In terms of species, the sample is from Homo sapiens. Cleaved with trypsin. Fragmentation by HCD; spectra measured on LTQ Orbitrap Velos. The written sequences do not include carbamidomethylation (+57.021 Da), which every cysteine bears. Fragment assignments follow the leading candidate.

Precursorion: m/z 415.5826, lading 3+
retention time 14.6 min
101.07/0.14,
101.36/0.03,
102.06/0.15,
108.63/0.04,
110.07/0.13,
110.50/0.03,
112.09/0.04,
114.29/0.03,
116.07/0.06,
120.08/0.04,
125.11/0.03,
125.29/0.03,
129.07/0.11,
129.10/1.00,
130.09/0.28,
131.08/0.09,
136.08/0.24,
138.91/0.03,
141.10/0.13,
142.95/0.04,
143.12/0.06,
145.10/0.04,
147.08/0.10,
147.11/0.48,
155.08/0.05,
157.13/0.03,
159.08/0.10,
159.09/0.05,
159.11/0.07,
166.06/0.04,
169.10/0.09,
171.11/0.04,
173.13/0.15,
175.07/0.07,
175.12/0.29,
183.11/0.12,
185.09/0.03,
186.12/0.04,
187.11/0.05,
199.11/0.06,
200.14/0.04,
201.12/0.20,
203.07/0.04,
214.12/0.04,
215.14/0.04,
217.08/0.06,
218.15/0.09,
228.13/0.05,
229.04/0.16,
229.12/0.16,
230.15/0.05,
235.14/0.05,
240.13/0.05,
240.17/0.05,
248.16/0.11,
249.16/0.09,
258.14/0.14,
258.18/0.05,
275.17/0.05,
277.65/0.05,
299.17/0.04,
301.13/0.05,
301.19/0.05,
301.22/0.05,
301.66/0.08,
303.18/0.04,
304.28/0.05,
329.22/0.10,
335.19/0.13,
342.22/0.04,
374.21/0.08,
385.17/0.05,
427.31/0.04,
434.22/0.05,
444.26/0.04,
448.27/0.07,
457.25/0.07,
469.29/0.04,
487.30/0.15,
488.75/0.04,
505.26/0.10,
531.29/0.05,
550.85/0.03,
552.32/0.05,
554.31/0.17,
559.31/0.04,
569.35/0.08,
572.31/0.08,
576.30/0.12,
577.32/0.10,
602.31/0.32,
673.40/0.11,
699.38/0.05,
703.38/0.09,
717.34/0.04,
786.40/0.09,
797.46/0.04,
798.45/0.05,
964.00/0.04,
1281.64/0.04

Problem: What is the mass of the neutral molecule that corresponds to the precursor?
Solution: Using (m/z − 1.00728) × 3, the mass is 1243.726 Da.

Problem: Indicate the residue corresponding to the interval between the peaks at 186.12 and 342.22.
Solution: The two peaks differ by 156.10; this matches arginine (R), residue mass 156.10.

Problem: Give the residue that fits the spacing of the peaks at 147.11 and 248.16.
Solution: The interval measures 101.05 and matches threonine (T), residue mass 101.05.

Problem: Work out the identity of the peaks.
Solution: 147.11 = y1 | 248.16 = y2 | 335.19 = y3 | 448.27 = y4 | 577.32 = y5 | 186.12 = b2 | 342.22 = b3 | 569.35 = b5 | 797.46 = b7 | 129.10 = y1-H2O | 130.09 = y1-NH3 | 230.15 = y2-H2O | 116.07 = y2-NH3++ | 559.31 = y5-H2O | 169.10 = b2-NH3 | 552.32 = b5-NH3 | 102.06 = E immonium | 112.09 = R-NH3 immonium

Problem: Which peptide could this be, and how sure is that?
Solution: GKRINVELSTK
Est. probability: 0.99
Probable co-eluting peptide: IDPASEAK/2 at m/z 415.72, with 218.15 = y2 | 229.12 = b2 | 434.22 = y4 | 505.26 = y5 | 602.31 = y6 | 717.34 = y7